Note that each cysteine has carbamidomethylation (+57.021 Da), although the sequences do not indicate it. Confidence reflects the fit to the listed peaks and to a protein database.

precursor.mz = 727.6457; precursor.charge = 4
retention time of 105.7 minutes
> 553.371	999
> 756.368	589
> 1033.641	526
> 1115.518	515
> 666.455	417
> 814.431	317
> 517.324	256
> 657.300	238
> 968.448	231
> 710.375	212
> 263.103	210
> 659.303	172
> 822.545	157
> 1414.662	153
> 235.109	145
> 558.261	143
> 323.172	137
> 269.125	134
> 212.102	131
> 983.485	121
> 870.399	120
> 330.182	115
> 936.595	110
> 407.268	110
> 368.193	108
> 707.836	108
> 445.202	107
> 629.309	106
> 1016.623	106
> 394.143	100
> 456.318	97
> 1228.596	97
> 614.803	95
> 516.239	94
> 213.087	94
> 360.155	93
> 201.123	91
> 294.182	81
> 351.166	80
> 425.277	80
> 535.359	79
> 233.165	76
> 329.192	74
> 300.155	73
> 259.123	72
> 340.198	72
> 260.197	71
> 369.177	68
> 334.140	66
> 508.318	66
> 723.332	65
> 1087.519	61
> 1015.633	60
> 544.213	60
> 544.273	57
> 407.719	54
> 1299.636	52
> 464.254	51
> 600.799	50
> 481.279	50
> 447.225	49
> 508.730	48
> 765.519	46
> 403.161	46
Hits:
* FSDGHIVPDFIADFISIPNGVLPPVLK (prob. 99%)
Molecular formula: C139H211N31O37 | Monoisotopic mass: 2906.5582 Da | Error: -1.6 ppm | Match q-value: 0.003 | Neutral mass: 2906.554 Da | Residues whose order the peaks leave open: F1-S2, D3-H5, P8-D9, F14-I17, P24-V25, L26-K27
Interpreted peaks:
> 553.371	999 <y_5>
> 756.368	589 <b_7>
> 1033.641	526 <y_10>
> 1115.518	515 <b_10>
> 666.455	417 <y_6>
> 814.431	317 <?>
> 517.324	256 <y_10++>
> 657.300	238 <b_6>
> 968.448	231 <b_9>
> 710.375	212 <?>
> 263.103	210 <int DF>
> 659.303	172 <int PDFIAD>
> 822.545	157 <y_8>
> 1414.662	153 <b_13>
> 235.109	145 <b_2>
> 558.261	143 <b_10++>
> 323.172	137 <?>
> 269.125	134 <int PNG>
> 212.102	131 <int PN>
> 983.485	121 <?>
> 870.399	120 <?>
> 330.182	115 <?>
> 936.595	110 <y_9>
> 407.268	110 <int VLPP>
> 368.193	108 <int PNGV>
> 707.836	108 <b_13++>
> 445.202	107 <?>
> 629.309	106 <?>
> 1016.623	106 <y_10-NH3>
> 394.143	100 <?>
> 456.318	97 <y_4>
> 1228.596	97 <b_11>
> 614.803	95 <b_11++>
> 516.239	94 <?>
> 213.087	94 <int PD>
> 360.155	93 <int PDF>
> 201.123	91 <int IS>
> 294.182	81 <int PPV>
> 351.166	80 <?>
> 425.277	80 <?>
> 535.359	79 <?>
> 233.165	76 <?>
> 329.192	74 <?>
> 300.155	73 <int IAD>
> 259.123	72 <?>
> 340.198	72 <?>
> 260.197	71 <y_2>
> 369.177	68 <?>
> 334.140	66 <int ADF>
> 508.318	66 <?>
> 723.332	65 <?>
> 1087.519	61 <a_10>
> 1015.633	60 <?>
> 544.213	60 <b_5>
> 544.273	57 <int PDFIA>
> 407.719	54 <?>
> 1299.636	52 <b_12>
> 464.254	51 <?>
> 600.799	50 <?>
> 481.279	50 <int PNGVL>
> 447.225	49 <int DFIA>
> 508.730	48 <?>
> 765.519	46 <y_7>
> 403.161	46 <?>

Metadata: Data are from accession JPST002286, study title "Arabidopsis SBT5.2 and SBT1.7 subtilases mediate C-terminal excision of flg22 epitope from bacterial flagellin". Experimental condition: organism: Arabidopsis thaliana; strain: Columbia; material: leaf apoplastic fluid; genotype: wild type; extract: Lys-C/trypsin digest. The proteins had been digested by trypsin. Instrument used: Q Exactive. Fragmentation used: HCD.